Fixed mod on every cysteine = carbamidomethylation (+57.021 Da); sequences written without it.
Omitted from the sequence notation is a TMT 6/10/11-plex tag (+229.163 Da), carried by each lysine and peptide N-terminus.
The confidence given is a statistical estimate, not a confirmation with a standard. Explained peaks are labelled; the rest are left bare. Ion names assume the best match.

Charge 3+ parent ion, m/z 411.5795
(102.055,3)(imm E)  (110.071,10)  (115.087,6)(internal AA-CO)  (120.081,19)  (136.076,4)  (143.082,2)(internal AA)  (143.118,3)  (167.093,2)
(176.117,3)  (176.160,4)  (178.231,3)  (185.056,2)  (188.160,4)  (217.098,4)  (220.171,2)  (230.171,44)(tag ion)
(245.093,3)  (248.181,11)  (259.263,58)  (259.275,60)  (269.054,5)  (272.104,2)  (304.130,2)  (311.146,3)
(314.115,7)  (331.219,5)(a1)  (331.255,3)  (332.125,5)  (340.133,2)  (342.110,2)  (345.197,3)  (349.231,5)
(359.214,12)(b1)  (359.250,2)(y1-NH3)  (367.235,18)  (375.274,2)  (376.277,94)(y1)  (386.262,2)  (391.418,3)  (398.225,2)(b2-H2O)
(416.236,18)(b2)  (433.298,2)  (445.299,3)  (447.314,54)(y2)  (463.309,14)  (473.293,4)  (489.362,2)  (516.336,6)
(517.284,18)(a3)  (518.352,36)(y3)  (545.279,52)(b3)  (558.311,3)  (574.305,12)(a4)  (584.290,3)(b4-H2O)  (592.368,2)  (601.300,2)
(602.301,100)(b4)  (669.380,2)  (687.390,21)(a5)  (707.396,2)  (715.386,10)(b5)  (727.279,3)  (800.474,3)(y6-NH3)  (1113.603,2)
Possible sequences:
#1 EGEGIAAK (prob. 99%)
Mods: only the fixed ones; Error: -0.9 ppm; Share of listed intensity explained: 62%; Protein match: Negative regulator of genetic competence ClpC/MecB (clpC, P37571); Taxon: Bacillus subtilis; Neutral mass: 1231.717 Da; Order not fixed by the main ion series: none

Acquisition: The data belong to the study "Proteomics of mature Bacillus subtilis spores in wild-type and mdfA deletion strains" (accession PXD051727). Source species: Bacillus subtilis PY79. The sample: strain: PY79; material: mature spores; extract: high pH reversed-phase peptide fraction; fraction: 1. Digestion enzyme: trypsin. Analysis was carried out on Orbitrap Fusion.